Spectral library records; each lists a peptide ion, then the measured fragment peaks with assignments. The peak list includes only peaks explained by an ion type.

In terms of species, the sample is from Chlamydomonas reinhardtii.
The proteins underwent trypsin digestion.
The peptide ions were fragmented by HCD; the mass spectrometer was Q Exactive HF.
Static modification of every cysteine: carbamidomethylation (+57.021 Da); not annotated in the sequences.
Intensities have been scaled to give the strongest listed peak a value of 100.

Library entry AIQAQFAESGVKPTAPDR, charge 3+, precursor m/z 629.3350
101.071 52 imm Q
120.081 18 imm F
155.082 11 int(TA-H2O)
157.134 100 a2+
172.108 8 int(QA-CO)
173.092 5 int(TA)
175.119 36 y1+
185.129 32 b2+
191.117 5 int(FA-CO)
200.103 29 int(QA)
219.112 23 int(FA)
242.149 11 int(IQ)
313.188 24 b3+
328.161 9 int(QAQ)
328.669 8 y6++
347.170 16 int(AQF)
387.197 11 y3+
514.275 13 y10++
559.284 6 y5+
578.799 13 y11++
614.321 17 y12++
656.337 76 y6+
687.857 22 y13++
742.878 5 y14-H2O++
743.371 9 y14-NH3++
743.866 10 y14-NH3++ isotope
751.876 10 y14++
784.432 19 y7+
787.401 27 y15++
842.924 8 y16-NH3++
851.426 8 y16++
940.517 11 y9+
1027.555 19 y10+
1156.582 10 y11+
1227.646 8 y12+
1374.687 9 y13+
How sure: 0.99